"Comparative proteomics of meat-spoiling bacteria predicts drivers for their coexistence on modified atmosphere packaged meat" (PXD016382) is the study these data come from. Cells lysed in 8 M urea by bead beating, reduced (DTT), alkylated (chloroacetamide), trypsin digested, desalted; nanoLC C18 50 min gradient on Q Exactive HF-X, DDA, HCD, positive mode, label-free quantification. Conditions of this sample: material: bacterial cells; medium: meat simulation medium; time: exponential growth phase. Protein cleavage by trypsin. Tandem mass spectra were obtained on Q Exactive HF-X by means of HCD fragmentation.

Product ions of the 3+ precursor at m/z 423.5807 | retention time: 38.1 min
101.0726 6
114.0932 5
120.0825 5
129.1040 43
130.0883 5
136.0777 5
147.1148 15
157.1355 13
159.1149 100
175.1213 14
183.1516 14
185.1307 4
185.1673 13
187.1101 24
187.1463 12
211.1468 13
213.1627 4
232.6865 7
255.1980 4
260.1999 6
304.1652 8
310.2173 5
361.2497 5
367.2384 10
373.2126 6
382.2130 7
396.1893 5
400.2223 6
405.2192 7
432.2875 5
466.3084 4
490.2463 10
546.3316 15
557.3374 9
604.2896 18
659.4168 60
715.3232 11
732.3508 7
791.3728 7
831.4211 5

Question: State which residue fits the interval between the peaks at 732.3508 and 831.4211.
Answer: The residue mass of valine (V) is 99.0684, which matches the gap of 99.0703.

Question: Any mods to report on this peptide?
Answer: The answer is no.

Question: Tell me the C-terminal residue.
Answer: Arginine, R.

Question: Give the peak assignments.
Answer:
* 175.1213 = y1 +R
* 304.1652 = y2 +E
* 490.2463 = y3 +W
* 604.2896 = y4 +N
* 732.3508 = y5 +Q
* 831.4211 = y6 +V
* 715.3232 = y5-NH3
* 211.1468 = b2-NH3
* 101.0726 = immonium Q

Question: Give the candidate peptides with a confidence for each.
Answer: VKPLVQNWER
Match confidence: 99%